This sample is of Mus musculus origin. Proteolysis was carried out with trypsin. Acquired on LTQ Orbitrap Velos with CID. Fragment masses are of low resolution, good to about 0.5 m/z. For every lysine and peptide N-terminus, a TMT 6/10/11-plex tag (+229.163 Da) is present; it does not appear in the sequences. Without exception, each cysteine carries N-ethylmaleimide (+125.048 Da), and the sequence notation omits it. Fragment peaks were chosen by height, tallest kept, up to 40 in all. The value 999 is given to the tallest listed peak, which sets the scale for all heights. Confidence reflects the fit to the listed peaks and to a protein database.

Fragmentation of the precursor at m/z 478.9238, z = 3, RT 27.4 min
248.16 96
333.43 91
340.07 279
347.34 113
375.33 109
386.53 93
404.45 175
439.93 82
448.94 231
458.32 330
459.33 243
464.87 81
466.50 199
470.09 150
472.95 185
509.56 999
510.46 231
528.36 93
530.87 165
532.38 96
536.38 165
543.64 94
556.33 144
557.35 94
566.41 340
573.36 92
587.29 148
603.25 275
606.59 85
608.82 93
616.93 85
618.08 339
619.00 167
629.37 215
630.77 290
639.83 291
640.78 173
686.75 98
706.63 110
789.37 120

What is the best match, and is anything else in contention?
RPYWCISR
Assignment confidence: near certain

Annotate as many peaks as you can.
m/z 375.33: y3
m/z 530.87: b5^2+
m/z 587.29: b6^2+
m/z 603.25: y4
m/z 629.37: b3-NH3
m/z 630.77: b7^2+
m/z 789.37: y5